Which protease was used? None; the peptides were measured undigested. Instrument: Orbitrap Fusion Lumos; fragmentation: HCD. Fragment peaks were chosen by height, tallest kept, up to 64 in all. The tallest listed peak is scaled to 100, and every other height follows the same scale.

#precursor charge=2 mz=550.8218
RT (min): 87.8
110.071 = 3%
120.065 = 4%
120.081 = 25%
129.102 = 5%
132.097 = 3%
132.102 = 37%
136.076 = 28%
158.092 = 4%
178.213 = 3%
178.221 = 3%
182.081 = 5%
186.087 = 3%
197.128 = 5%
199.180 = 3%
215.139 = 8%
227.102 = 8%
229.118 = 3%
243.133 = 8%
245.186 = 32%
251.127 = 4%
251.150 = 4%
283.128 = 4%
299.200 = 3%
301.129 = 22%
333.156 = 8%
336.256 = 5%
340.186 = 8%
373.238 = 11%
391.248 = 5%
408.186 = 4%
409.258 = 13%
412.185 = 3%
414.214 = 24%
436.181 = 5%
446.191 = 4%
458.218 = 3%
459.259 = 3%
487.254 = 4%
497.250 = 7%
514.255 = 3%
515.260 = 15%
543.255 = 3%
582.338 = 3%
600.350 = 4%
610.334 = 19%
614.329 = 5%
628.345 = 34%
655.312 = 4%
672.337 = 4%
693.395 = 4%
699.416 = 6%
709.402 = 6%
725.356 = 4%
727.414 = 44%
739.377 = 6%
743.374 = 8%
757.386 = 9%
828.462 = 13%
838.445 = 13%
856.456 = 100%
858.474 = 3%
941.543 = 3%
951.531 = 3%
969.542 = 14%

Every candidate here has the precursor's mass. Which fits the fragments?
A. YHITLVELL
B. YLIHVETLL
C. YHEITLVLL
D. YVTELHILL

Which one? A, YHITLVELL.

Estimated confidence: confident
Marked peaks:
- 110.071: immonium H
- 132.102: y1
- 136.076: immonium Y
- 197.128: int IT-H2O
- 215.139: int IT
- 229.118: int VE
- 243.133: int EL
- 245.186: y2
- 251.150: int HI
- 301.129: b2
- 414.214: b3
- 497.250: b4-H2O
- 515.260: b4
- 600.350: a5
- 610.334: b5-H2O
- 628.345: b5
- 699.416: a6
- 709.402: b6-H2O
- 727.414: b6
- 828.462: a7
- 838.445: b7-H2O
- 856.456: b7
- 941.543: a8
- 951.531: b8-H2O
- 969.542: b8